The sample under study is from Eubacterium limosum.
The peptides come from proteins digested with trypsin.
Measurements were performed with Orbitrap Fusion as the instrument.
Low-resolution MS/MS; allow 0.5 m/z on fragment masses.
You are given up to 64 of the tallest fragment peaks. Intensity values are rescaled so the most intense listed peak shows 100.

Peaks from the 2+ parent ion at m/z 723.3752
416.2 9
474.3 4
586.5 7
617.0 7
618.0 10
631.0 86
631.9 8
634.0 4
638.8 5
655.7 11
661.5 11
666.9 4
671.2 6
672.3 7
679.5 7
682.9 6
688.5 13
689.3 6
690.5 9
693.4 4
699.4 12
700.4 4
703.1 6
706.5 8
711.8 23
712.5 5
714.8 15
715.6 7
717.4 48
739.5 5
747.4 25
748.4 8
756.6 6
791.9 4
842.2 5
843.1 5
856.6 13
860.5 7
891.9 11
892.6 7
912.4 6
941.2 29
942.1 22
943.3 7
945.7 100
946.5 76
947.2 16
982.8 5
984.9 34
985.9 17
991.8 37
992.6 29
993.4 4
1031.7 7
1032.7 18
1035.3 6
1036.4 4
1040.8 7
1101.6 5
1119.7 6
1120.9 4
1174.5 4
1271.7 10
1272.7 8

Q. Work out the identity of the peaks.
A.
474.3  y4
690.5  y6
747.4  y7
860.5  y8
1119.7  y10
617.0  y11++
699.4  b6
756.6  b7
1271.7  b12
672.3  y6-H2O
739.5  b7-NH3
700.4  b6 M+1
748.4  y7 M+1
1272.7  b12 M+1

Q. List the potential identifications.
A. NVLC[+57.0215]VIGSEEAVR
Confidence in the match: 0.99

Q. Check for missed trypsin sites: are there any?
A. None.